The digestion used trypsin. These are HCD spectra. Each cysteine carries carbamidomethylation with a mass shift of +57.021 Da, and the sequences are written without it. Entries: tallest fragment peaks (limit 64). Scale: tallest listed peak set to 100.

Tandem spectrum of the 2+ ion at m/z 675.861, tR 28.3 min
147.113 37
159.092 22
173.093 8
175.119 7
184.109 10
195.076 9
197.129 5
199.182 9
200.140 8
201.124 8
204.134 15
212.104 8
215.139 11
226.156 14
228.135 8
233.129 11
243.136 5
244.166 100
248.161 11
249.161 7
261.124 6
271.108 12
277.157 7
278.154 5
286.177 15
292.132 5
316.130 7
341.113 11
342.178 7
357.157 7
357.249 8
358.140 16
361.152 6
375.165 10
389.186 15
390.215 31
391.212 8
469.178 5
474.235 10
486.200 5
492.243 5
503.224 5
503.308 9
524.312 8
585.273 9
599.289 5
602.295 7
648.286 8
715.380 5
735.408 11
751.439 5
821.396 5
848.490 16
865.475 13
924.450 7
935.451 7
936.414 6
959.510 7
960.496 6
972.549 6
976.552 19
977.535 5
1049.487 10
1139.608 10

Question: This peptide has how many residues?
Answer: Peptide length = 11 residues.

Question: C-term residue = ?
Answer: It is lysine (K).

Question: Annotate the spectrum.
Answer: 147.11 [y1], 244.17 [y2], 357.25 [y3], 735.41 [y6], 848.49 [y7], 976.55 [y8], 1139.61 [y9], 212.10 [b2], 375.17 [b3], 503.22 [b4], 226.16 [y2-H2O], 959.51 [y8-NH3], 195.08 [b2-NH3], 357.16 [b3-H2O], 358.14 [b3-NH3], 486.20 [b4-NH3], 599.29 [b5-NH3], 184.11 [a2], 197.13 [internal TI-H2O], 200.14 [internal LN-CO], 215.14 [internal TI], 228.14 [internal LN], 233.13 [internal PY-CO], 261.12 [internal PY], 292.13 [internal YQ], 389.19 [internal PYQ], 492.24 [internal LNYT]

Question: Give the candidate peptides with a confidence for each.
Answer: NPYQLNYTIPK
Estimated confidence: 0.99
Next best: -
Looks chimeric with: IPVHMNENNLNNIYITK (3+), giving 248.16 [y2], 524.31 [y4], 751.44 [y6], 821.40 [b7], 865.48 [y7], 1049.49 [b9]